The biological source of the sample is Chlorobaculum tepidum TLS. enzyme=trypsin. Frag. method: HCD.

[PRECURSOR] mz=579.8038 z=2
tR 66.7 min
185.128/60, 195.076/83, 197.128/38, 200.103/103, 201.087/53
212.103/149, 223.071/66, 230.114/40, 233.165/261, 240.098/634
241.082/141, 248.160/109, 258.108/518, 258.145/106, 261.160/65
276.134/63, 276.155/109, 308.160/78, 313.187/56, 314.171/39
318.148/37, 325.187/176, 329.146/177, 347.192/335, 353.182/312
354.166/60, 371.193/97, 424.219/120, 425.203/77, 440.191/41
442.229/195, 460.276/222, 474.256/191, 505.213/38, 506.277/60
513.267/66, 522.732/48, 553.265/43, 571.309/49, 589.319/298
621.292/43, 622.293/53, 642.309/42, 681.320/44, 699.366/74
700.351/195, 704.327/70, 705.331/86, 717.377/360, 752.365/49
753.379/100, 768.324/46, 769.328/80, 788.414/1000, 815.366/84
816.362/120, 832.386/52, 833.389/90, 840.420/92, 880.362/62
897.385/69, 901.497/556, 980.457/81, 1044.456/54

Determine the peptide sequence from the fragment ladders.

Precursor (2+) at m/z 579.8038: neutral mass 1157.593 Da.

y ions in order from the C-terminus, measured from water plus a proton (19.018):
y2 276.155: +257.137 = a mass that would fit E + K, or R + T
y3 347.192: +71.037 = A
y4 460.276: +113.084 = L/I
y5 589.319: +129.043 = E
y6 717.377: +128.058 = Q
y7 788.414: +71.037 = A
y8 901.497: +113.083 = L/I
Spacing between the final y ion and MH+: 257.10 = a mass that would fit A + W, or E + Q

b series, read from the N-terminus, starting from a proton (1.007):
b2 258.108: +257.101 = a mass that would fit A + W, or E + Q
b3 371.193: +113.085 = L/I
b4 442.229: +71.036 = A

What the steps support is [257.101 Da]LAQELA[257.137 Da]; they leave the rest open. Mass does not tell L from I, so L stands for either.

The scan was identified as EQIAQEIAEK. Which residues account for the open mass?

Gap 257.101 -> EQ (257.101)
Gap 257.137 -> EK (257.138)
Whole peptide: calculated 1157.593 Da, measured 1157.593.

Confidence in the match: very strong
Assigned peaks:
  788.414 y7
  240.098 b2-18
  901.497 y8
  258.108 b2
  717.377 y6
  347.192 y3
  353.182 b3-18
  589.319 y5
  460.276 y4
  700.351 y6-17
  442.229 b4
  329.146 internal AQE
  241.082 b2-17
  424.219 b4-18
  276.155 y2
  258.145 y2-18
  200.103 internal AQ
  371.193 b3
  425.203 b4-17
  699.366 y6-18
  185.128 internal IA
  354.166 b3-17
  506.277 y9-18(2+)
  313.187 internal QIA
  201.087 internal AE
  571.309 y5-18
  681.320 b6-18
  553.265 b5-17
  230.114 a2
  314.171 internal EIA